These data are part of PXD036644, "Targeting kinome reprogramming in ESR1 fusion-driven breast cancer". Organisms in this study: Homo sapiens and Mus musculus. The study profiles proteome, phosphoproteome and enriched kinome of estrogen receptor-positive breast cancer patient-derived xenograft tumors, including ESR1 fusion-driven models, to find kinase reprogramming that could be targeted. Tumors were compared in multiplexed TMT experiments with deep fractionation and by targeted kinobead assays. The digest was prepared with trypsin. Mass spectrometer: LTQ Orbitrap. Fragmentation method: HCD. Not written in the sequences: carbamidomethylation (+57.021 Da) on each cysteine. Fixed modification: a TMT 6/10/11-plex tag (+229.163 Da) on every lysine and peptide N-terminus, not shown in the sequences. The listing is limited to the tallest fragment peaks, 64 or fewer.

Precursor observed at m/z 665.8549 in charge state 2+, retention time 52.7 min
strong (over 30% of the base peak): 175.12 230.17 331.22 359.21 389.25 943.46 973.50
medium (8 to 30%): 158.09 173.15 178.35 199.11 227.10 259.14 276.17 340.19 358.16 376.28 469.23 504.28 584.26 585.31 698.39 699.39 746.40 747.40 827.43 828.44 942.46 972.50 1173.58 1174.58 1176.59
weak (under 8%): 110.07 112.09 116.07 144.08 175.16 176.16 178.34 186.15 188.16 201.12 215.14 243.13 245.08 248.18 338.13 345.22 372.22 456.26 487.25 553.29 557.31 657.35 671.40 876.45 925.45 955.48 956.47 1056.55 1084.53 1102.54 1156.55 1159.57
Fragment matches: 175.12 = y1 +R, 276.17 = y2 +T, 389.25 = y3 +L, 504.28 = y4 +D, 746.40 = y6 +LE, 972.50 = y8 +PE, 359.21 = b1 +E, 456.26 = b2 +P, 585.31 = b3 +E, 698.39 = b4 +L, 827.43 = b5 +E, 942.46 = b6 +D, 158.09 = y1-NH3, 259.14 = y2-NH3, 372.22 = y3-NH3, 487.25 = y4-NH3, 331.22 = a1, 557.31 = a3, 199.11 = internal PE-CO, 215.14 = internal LT, 227.10 = internal PE, 243.13 = internal EL, 245.08 = internal ED, 340.19 = internal PEL, 358.16 = internal LED, 469.23 = internal PELE, 584.26 = internal PELED, 112.09 = Imm-R-NH3, 230.17 = cleaved tag
Suggested sequence: EPELEDLTR, probability 0.99
Mods: only the fixed ones; Molecular formula: C54[13C]4H96N13[15N]O21; Theoretical neutral mass: 1329.6979 Da; Cleavages seen: 8 of 8; Source protein: E3 SUMO-protein ligase RanBP2 (RANBP2, P49792); Neutral mass: 1329.695 Da